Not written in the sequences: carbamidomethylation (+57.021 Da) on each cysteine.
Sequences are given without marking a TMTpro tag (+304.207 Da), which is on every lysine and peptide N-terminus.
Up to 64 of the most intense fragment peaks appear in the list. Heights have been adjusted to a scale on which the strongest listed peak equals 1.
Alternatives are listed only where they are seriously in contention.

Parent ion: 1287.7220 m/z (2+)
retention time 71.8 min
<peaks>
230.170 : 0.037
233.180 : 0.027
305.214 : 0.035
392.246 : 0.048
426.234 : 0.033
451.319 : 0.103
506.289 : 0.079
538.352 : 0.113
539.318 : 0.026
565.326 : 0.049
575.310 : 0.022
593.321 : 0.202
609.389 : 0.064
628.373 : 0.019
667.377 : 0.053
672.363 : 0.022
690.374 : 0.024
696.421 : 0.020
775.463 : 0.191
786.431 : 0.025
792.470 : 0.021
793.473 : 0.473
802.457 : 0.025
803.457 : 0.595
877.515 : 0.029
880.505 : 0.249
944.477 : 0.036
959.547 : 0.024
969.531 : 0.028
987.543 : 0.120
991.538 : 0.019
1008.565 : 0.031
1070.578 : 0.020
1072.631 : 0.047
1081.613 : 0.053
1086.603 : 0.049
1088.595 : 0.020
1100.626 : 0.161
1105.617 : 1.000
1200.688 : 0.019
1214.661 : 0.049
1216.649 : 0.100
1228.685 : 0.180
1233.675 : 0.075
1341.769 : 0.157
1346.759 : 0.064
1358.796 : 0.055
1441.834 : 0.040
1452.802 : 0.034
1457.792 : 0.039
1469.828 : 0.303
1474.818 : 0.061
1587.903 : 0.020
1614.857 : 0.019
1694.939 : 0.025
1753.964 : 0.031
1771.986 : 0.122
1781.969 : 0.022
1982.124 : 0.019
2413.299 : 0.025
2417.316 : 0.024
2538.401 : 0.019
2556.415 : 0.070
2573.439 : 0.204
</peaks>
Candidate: SNSPLPSIQLQPQSPSASK
Assignment confidence: 0.99
Calculated monoisotopic mass: 2573.4310 Da | Cleavages seen: 17 of 18 | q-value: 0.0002 | Neutral mass: 2573.429 Da | Stretches of unproven order: P6-S7
Marked peaks:
305.214: intact tag
392.246: b1
426.234: int. PSIQ
451.319: y1
506.289: b2
538.352: y2
539.318: int. PSIQL
565.326: a3
575.310: b3-H2O
593.321: b3
609.389: y3
667.377: int. PSIQLQ
672.363: b4-H2O
690.374: b4
696.421: y4
775.463: y5-H2O
786.431: b5-NH3
793.473: y5
803.457: b5
880.505: y6
959.547: a7
969.531: b7-H2O
987.543: b7
991.538: y7-NH3
1008.565: y7
1072.631: a8
1088.595: y8-NH3
1100.626: b8
1105.617: y8
1200.688: a9
1216.649: y9-NH3
1228.685: b9
1233.675: y9
1341.769: b10
1346.759: y10
1441.834: a11
1452.802: b11-NH3
1457.792: y11-NH3
1469.828: b11
1474.818: y11
1587.903: y12
1694.939: b13
1753.964: y14-H2O
1771.986: y14
1781.969: b14
1982.124: y16

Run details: Sample from Rattus norvegicus. Cleavage enzyme: trypsin. The experiment used Q Exactive HF as its mass spectrometer.